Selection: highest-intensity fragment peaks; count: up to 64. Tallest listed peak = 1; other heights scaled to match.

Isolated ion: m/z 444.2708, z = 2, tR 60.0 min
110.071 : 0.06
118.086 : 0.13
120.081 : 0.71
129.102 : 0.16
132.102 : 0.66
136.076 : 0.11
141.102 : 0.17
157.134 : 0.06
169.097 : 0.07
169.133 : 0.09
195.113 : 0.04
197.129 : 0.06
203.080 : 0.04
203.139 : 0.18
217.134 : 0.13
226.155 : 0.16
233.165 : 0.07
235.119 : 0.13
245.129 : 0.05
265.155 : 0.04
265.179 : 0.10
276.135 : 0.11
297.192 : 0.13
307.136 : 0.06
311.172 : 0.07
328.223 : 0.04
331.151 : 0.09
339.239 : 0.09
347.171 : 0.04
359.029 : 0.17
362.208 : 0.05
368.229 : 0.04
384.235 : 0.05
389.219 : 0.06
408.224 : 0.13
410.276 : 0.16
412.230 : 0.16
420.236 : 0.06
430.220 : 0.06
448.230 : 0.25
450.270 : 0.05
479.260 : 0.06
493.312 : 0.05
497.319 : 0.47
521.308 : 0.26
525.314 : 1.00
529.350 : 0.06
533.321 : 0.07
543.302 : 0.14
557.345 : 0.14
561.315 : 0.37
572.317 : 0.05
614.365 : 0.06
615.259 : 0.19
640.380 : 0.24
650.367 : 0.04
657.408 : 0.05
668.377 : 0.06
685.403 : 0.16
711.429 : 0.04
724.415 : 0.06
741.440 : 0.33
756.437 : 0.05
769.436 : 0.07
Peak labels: 120.081 = imm F; 132.102 = y1; 141.102 = a2; 169.097 = b2; 197.129 = b4-NH3++; 203.139 = y2; 297.192 = b3; 339.239 = internal PKI; 347.171 = internal FQA; 389.219 = internal IFQ; 410.276 = b4; 529.350 = a5; 557.345 = b5; 614.365 = internal PKIFQ; 657.408 = a6; 668.377 = b6-NH3; 685.403 = b6; 756.437 = b7
Candidate: APKIFQAL, probability 99%
Chemical formula: C43H70N10O10
Bond coverage: 6 of 7
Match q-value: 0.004
Protein: Solute carrier family 12 member 2 (SLC12A2, P55011)
Residues: 622-629
Protein's organism: Homo sapiens

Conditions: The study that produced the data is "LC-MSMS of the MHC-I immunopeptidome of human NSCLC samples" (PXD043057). This one is from Homo sapiens. Sample details: material: lung tumor tissue; clinical group: non-small cell lung carcinoma; extract: MHC class I immunoprecipitation (W6/32), eluted peptides. Data were acquired on peptides that had not been treated with a protease. Measured on orbitrap.